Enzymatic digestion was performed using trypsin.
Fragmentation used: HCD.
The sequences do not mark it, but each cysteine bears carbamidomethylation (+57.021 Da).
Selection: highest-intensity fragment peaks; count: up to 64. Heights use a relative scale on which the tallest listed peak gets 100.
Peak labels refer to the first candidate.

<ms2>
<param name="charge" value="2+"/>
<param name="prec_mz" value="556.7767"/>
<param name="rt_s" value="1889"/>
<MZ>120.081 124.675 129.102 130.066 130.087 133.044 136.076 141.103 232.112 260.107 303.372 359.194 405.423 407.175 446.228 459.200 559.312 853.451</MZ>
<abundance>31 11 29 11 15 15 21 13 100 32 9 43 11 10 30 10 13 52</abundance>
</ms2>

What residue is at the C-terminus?
That is lysine (K).

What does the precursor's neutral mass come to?
Taking the proton mass 1.00728 off the m/z and then multiplying by 2 gives 1111.539 Da.

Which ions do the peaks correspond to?
Imm-F	120.081
y_1-H2O	129.102
y_1-NH3	130.087
a_1	133.044
a_2	232.112
b_2	260.107
y_3	359.194
b_3	407.175
y_4	446.228
y_5	559.312
y_7	853.451

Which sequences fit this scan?
- CVFFISPDK, high

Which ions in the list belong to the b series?
b2 and b3.